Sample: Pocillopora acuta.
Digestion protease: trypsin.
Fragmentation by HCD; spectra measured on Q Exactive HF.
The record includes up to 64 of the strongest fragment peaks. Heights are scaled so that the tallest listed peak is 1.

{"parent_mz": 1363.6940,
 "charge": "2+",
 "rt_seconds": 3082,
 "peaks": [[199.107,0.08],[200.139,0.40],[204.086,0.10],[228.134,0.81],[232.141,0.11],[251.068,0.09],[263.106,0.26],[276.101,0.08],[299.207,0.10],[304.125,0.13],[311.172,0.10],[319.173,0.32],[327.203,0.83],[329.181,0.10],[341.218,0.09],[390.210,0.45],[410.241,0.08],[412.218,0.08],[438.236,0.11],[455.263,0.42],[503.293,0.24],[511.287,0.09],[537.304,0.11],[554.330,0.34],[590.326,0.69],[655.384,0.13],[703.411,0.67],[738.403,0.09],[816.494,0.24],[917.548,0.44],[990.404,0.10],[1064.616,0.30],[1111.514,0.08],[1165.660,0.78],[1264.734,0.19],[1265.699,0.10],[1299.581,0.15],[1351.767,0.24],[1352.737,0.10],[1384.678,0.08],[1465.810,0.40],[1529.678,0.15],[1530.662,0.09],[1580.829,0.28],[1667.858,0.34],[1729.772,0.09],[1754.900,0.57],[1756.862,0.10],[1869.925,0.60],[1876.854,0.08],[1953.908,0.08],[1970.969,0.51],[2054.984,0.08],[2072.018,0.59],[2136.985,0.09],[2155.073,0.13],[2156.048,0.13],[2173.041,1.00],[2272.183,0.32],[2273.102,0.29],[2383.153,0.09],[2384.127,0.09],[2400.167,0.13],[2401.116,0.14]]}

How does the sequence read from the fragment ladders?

The precursor ion (m/z 1363.6940, charge 2+) has a neutral mass of 2725.373 Da.

In the y series, reading runs from the C-terminus and begins at water plus a proton (19.018):
y2 232.141: +213.123 = a gap that could be G + R, or N + V
y3 319.173: +87.032 = S
y4 390.210: +71.037 = A
y5 503.293: +113.083 = L/I
y6 590.326: +87.033 = S
y7 703.411: +113.085 = L/I
y8 816.494: +113.083 = L/I
y9 917.548: +101.054 = T
y10 1064.616: +147.068 = F
y11 1165.660: +101.044 = T
y12 1264.734: +99.074 = V
y13 1351.767: +87.033 = S
y14 1465.810: +114.043 = N
y15 1580.829: +115.019 = D
y16 1667.858: +87.029 = S
y17 1754.900: +87.042 = S
y18 1869.925: +115.025 = D
y19 1970.969: +101.044 = T
y20 2072.018: +101.049 = T
From the final y ion to the full peptide (MH+): 654.36 = a gap (residues unknown)

For the b series, read from the N-terminus and start from a proton (1.007):
b2 228.134: +227.127 = a gap that could be A + R, or L/I + N, or Q + V
b3 327.203: +99.069 = V
b4 455.263: +128.060 = Q
b5 554.330: +99.067 = V
b6 655.384: +101.054 = T

Combined: [227.127]VQVTTTDSSDNSVTFTLLSLAS[213.123]. These steps give only the mass of each gap. Mass does not tell L from I, so L stands for either.

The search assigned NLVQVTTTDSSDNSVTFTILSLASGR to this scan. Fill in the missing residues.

- NL: calculated 227.127, observed 227.127
- GR: calculated 213.123, observed 213.123
The whole peptide comes to 2725.377 Da, against 2725.373 measured.

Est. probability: 0.99
Marked peaks:
a2 200.139
b2 228.134
y2 232.141
a3 299.207
internal-QVT-H2O 311.172
y3 319.173
b3 327.203
internal-QVT 329.181
internal-LVQ 341.218
y4 390.210
b4-NH3 438.236
b4 455.263
y5 503.293
b5-NH3 537.304
b5 554.330
y6 590.326
b6 655.384
y7 703.411
y8 816.494
y9 917.548
y10 1064.616
y11 1165.660
y12 1264.734
y13 1351.767
y14 1465.810
y15 1580.829
y16 1667.858
y17 1754.900
y18 1869.925
y19 1970.969
y20-NH3 2054.984
y20 2072.018
y21-H2O 2155.073
y21-NH3 2156.048
y21 2173.041
y23-NH3 2383.153
y23 2400.167